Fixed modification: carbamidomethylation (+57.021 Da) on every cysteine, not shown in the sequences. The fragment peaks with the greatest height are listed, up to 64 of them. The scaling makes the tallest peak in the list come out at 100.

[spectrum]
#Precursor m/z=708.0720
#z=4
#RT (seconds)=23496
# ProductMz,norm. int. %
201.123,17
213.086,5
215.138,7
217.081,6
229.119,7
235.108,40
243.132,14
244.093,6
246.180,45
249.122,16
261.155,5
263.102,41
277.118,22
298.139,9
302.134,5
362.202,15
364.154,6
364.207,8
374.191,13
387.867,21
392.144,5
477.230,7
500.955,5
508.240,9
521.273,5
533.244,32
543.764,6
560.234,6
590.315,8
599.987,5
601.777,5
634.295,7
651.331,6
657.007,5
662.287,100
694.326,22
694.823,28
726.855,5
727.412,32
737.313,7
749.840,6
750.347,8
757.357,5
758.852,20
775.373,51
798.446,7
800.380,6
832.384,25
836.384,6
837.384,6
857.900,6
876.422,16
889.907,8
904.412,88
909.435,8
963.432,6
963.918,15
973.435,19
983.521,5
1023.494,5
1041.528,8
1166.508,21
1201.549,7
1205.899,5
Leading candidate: FRGGDELEFDFESVDLHVNDM[Oxidation]DVK
Probability correct: 99%
Other candidates: none
PTMs: oxidation on M21
Formula: C123H181N31O44S
Error: -0.4 ppm
Explained intensity: 76%
Backbone bonds with an ion: 14 of 23
Residues the ladder does not order: F1-D5, F9-D10, S13-V14, N19-D20, M21-D22, V23-K24
Marked peaks:
internal DL-CO	201.123
internal EL-CO	215.138
internal ES	217.081
internal DL	229.119
internal FD-CO	235.108
internal EL	243.132
y2	246.180
internal EF-CO	249.122
internal FD	263.102
internal EF	277.118
internal SVD	302.134
internal EFD	392.144
y4	508.240
b5	533.244
y9^2	543.764
a6	634.295
b6	662.287
y12^2	694.326
y12^2+i	694.823
y13-CH4SO^2	726.855
y6	737.313
y13-H2O^2	749.840
y13-H2O^2+i	750.347
b7-H2O	757.357
y13^2	758.852
b7	775.373
y14-CH4SO^2	800.380
y14^2	832.384
y7	836.384
y7+i	837.384
a8	876.422
b8	904.412
y8-CH4SO	909.435
y16^2	963.432
y8	973.435
b10	1166.508
y10	1201.549

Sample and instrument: Derived from Trichoplax sp. H2. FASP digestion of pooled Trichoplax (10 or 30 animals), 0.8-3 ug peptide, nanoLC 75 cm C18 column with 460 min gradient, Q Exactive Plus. Conditions of this sample: material: whole animals. Peptides were generated by digestion with trypsin. Ions fragmented via HCD.